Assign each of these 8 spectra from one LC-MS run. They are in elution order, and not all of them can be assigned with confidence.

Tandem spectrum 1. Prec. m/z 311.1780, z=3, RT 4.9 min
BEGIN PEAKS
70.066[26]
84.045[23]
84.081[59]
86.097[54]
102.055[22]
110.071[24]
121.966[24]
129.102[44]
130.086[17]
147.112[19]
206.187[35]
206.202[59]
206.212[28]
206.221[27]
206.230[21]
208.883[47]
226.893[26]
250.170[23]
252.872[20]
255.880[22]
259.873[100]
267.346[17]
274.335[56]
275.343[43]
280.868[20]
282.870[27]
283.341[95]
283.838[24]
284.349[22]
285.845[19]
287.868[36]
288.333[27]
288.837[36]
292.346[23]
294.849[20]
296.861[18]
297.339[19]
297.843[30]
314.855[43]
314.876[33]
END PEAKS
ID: no peptide assigned

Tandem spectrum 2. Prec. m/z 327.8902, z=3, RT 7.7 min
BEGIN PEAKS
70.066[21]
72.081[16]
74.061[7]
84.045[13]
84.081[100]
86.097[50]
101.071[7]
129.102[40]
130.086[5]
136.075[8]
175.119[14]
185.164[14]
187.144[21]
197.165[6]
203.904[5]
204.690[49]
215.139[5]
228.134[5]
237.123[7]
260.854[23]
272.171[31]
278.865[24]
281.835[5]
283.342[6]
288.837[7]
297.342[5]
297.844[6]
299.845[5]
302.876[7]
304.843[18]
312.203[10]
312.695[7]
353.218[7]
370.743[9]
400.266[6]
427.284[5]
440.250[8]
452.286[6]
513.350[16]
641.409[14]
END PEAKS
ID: KIVQLKPR (0.99)
Intensity explained: 51%
Backbone bonds with an ion: 7 of 7
Source protein: Desmoplakin (Dsp, E9Q557)
Position in protein: 456-463
Fragment matches: 70.066 = imm. P | 72.081 = imm. V | 84.045 = imm. Q-NH3 | 84.081 = imm. K-NH3 | 86.097 = imm. L/I | 101.071 = imm. Q | 175.119 = y1 | 272.171 = y2 | 312.695 = y5-NH3²⁺ | 370.743 = y6²⁺ | 400.266 = y3 | 427.284 = y7²⁺ | 452.286 = b4-NH3 | 513.350 = y4 | 641.409 = y5

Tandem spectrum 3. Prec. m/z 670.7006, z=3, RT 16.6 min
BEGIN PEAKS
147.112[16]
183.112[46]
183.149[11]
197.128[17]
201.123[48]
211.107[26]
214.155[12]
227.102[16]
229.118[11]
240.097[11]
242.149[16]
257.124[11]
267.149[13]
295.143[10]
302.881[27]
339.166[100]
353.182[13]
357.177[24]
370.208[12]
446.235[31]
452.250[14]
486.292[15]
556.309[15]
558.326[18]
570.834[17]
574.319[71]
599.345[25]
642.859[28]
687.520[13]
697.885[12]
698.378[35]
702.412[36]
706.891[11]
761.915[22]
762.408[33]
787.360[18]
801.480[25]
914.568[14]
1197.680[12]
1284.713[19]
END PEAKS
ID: EVQLQQSGAELVK(+42.01)PGASVK (0.75); EVQLQQSGAELVKPGASVK(+42.01) (0.15)
Too few site-determining ions to place the modification firmly.
Fragment matches for the first candidate: 147.112 = y1 | 201.123 = a2 | 211.107 = b2-H2O | 214.155 = int(QL-CO) | 229.118 = b2 | 242.149 = int(QL) | 257.124 = int(QQ) | 339.166 = b3-H2O | 357.177 = b3 | 370.208 = int(QLQ) | 452.250 = b4-H2O | 558.326 = y6 | 570.834 = y11²⁺ | 599.345 = y12²⁺ | 642.859 = y13²⁺ | 697.885 = y14-H2O²⁺ | 698.378 = y14-NH3²⁺ | 706.891 = y14²⁺ | 761.915 = y15-H2O²⁺ | 762.408 = y15-NH3²⁺ | 1197.680 = y12 | 1284.713 = y13

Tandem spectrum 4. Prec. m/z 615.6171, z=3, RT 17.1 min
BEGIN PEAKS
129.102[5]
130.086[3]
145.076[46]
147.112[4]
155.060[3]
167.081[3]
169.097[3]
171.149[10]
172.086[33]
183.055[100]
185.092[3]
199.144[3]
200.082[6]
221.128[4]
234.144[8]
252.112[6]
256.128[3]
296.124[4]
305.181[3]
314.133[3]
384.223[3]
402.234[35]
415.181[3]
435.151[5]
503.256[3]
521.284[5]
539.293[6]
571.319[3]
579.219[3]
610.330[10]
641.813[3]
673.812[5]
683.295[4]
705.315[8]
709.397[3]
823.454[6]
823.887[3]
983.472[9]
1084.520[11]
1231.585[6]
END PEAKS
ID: unknown

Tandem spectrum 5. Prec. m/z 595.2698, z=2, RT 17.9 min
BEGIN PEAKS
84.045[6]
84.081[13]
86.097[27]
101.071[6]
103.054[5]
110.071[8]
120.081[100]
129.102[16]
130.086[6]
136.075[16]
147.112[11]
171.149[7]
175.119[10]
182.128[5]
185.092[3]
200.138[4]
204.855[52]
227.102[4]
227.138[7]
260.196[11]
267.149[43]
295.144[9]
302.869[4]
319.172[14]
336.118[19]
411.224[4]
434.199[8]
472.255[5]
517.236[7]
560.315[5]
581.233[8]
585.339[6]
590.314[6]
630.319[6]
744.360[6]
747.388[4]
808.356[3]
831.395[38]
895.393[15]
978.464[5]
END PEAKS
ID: FFSNLM(+15.99)DSGR (0.99)
Intensity explained: 56%
Backbone bonds with an ion: 6 of 9
Source protein: Phosphoglucomutase-like protein 5 (Pgm5, Q8BZF8)
Position in protein: 366-375
Fragment matches: 86.097 = imm. L/I | 120.081 = imm. F | 175.119 = y1 | 267.149 = a2 | 295.144 = b2 | 319.172 = y3 | 434.199 = y4 | 517.236 = y5-CH4SO | 581.233 = y5 | 630.319 = y6-CH4SO | 744.360 = y7-CH4SO | 808.356 = y7 | 831.395 = y8-CH4SO | 895.393 = y8 | 978.464 = y9-CH4SO

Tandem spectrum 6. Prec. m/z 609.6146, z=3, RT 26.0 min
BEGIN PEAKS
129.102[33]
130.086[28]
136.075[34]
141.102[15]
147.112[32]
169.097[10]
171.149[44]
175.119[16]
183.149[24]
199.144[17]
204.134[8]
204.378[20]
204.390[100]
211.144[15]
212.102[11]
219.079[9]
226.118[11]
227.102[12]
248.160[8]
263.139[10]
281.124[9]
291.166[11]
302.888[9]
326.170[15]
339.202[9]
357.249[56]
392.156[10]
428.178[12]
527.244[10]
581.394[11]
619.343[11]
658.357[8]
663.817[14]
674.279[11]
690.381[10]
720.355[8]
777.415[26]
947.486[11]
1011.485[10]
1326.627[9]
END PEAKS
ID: (-17.03)-QSTQVM(+15.99)AASM(+15.99)SAFDPLK (0.99)
Intensity explained: 36%
Backbone bonds with an ion: 9 of 16
Source protein: TFG protein (Tfg, Q9Z1A1)
Position in protein: 157-173
Fragment matches: 129.102 = y1-H2O | 130.086 = y1-NH3 | 147.112 = y1 | 326.170 = int(DPL) | 357.249 = y3 | 428.178 = b4 | 527.244 = b5 | 619.343 = y5 | 674.279 = b6 | 690.381 = y6 | 777.415 = y7 | 947.486 = y9-CH4SO | 1011.485 = y9

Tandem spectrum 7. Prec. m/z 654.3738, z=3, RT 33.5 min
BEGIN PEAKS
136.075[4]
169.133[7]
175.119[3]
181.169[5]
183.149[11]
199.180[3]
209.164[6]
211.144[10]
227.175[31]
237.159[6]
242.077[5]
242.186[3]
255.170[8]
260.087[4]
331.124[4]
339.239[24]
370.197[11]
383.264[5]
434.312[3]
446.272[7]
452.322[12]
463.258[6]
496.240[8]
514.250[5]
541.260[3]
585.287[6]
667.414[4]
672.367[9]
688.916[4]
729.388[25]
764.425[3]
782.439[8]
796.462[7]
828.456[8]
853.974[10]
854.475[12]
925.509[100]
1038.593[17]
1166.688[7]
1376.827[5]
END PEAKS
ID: (+42.01)-VLDSGAPIKIPVGPETLGR (0.99)
Intensity explained: 88%
Backbone bonds with an ion: 12 of 18
Source protein: ATP synthase F(1) complex catalytic subunit beta, mitochondrial (Atp5f1b, P56480)
Position in protein: 125-143
Fragment matches: 175.119 = y1 | 183.149 = int(PI-CO) | 211.144 = int(PI) | 227.175 = a2 | 237.159 = b2-H2O | 242.077 = int(DSG-H2O) | 242.186 = int(IK) | 255.170 = b2 | 260.087 = int(DSG) | 331.124 = int(DSGA) | 339.239 = int(PIK) | 370.197 = b3 | 446.272 = y4 | 452.322 = int(PIKI) | 463.258 = y9²⁺ | 496.240 = b5-H2O | 514.250 = b5 | 585.287 = b6 | 672.367 = y6 | 688.916 = y13²⁺ | 729.388 = y7 | 796.462 = y16²⁺ | 828.456 = y8 | 853.974 = y17²⁺ | 854.475 = y17²⁺ M+1 | 925.509 = y9 | 1038.593 = y10 | 1166.688 = y11 | 1376.827 = y13

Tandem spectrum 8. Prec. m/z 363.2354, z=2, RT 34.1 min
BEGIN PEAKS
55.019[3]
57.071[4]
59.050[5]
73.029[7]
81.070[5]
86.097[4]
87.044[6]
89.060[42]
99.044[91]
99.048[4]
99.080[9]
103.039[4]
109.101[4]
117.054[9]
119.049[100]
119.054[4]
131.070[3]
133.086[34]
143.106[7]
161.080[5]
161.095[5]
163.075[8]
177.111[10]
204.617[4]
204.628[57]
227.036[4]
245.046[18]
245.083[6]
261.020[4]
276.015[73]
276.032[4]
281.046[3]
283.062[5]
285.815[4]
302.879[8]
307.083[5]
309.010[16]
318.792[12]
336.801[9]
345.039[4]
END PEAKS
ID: no confident match

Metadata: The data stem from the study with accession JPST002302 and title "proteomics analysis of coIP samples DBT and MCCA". The origin of the sample is Mus musculus. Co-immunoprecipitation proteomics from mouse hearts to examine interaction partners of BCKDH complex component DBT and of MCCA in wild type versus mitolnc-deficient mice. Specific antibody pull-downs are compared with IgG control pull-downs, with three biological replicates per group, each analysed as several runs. Conditions of this sample: treatment: IgG control pull-down. Peptides were generated by digestion with trypsin. The measurements used Q Exactive as the mass spectrometer and HCD for fragmentation.